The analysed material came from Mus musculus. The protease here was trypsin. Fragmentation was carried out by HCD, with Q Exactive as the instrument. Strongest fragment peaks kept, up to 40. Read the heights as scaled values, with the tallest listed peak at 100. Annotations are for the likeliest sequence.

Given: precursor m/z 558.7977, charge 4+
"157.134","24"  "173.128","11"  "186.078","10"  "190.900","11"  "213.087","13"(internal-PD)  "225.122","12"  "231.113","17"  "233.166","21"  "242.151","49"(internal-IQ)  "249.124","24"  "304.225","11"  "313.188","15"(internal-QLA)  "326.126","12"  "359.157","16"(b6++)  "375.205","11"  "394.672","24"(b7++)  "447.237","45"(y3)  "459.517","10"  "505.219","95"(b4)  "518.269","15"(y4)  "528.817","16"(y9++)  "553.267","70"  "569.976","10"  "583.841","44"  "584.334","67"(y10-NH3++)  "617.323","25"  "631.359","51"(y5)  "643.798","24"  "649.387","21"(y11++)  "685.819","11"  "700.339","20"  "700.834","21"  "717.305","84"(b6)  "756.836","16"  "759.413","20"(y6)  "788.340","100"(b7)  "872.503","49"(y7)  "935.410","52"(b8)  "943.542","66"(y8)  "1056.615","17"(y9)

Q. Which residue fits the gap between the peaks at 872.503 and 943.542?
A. Gap: 71.039 | Match: alanine (A) | Residue mass: 71.037

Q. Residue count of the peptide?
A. The peptide is 19 residues long.

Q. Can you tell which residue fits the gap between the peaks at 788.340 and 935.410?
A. The step is 147.070; phenylalanine (F) has residue mass 147.068 and matches it.

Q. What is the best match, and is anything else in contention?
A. C[Carbamidomethyl]RTSPDAFIQLALQLAHYK
Posterior probability: 99%
Lower-ranked matches: none close

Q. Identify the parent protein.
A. Carnitine O-palmitoyltransferase 1, liver isoform (Cpt1a, P97742), residues 562 to 580.

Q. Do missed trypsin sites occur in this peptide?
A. The enzyme failed to cut after R2, giving a count of 1.

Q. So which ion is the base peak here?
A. m/z 788.340: b7, the first 7 residues (CRTSPDA), charge 1+.